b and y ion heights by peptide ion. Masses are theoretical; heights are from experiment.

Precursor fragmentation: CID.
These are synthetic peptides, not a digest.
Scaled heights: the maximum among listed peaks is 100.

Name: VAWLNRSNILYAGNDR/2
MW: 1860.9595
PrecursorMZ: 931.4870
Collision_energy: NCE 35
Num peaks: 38
290.146 1 y2+
357.192 10 b3+
404.189 1 y3+
461.210 11 y4+
461.243 11 y8++
470.276 4 b4+
471.251 2 b8++
518.265 1 y9++
532.247 27 y5+
584.319 2 b5+
584.335 2 b10++
639.831 3 y11++
665.867 2 b11++
695.311 38 y6+
696.853 13 y12++
701.385 2 b12++
740.420 18 b6+
753.395 8 y13++
786.918 3 b14++
808.395 42 y7+
827.452 8 b7+
844.431 8 b15++
846.434 13 y14++
881.953 7 y15++
921.479 24 y8+
941.495 12 b8+
1035.522 22 y9+
1054.579 24 b9+
1122.554 58 y10+
1167.663 46 b10+
1278.655 1 y11+
1330.727 36 b11+
1392.698 1 y12+
1401.764 24 b12+
1458.785 8 b13+
1505.782 1 y13+
1572.828 7 b14+
1687.855 100 b15+

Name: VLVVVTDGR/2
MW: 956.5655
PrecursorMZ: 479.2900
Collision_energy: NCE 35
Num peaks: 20
175.119 1 y1+
213.160 48 b2+
224.611 1 y4++
232.140 6 y2+
274.145 1 y5++
312.228 41 b3+
323.680 1 y6++
347.167 17 y3+
373.214 13 y7++
411.297 40 b4+
429.756 2 y8++
448.215 45 y4+
510.365 29 b5+
547.283 72 y5+
611.413 8 b6+
646.352 80 y6+
726.440 4 b7+
745.420 100 y7+
783.461 1 b8+
858.504 2 y8+

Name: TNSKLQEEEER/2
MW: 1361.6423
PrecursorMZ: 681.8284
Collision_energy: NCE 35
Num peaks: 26
216.098 11 b2+
303.130 6 b3+
304.162 11 y2+
346.148 1 y5++
401.209 1 b7++
410.178 1 y6++
431.225 7 b4+
433.204 14 y3+
466.720 1 y7++
530.767 25 y8++
544.309 28 b5+
562.247 27 y4+
574.283 59 y9++
594.773 1 b10++
631.305 12 y10++
672.367 43 b6+
691.289 25 y5+
801.410 28 b7+
819.348 57 y6+
930.453 5 b8+
932.432 100 y7+
1059.495 7 b9+
1060.527 10 y8+
1147.559 15 y9+
1188.538 8 b10+
1261.602 1 y10+

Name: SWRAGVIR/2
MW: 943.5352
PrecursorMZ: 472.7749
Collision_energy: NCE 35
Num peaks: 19
175.119 52 y1+
222.650 1 y4++
251.132 1 b4++
258.169 1 y5++
274.119 30 b2+
288.203 8 y2+
329.177 1 b6++
336.219 11 y6++
385.719 2 b7++
387.271 5 y3+
429.259 8 y7++
430.220 28 b3+
444.293 34 y4+
501.257 4 b4+
515.330 94 y5+
558.278 5 b5+
657.347 60 b6+
671.431 2 y6+
770.431 100 b7+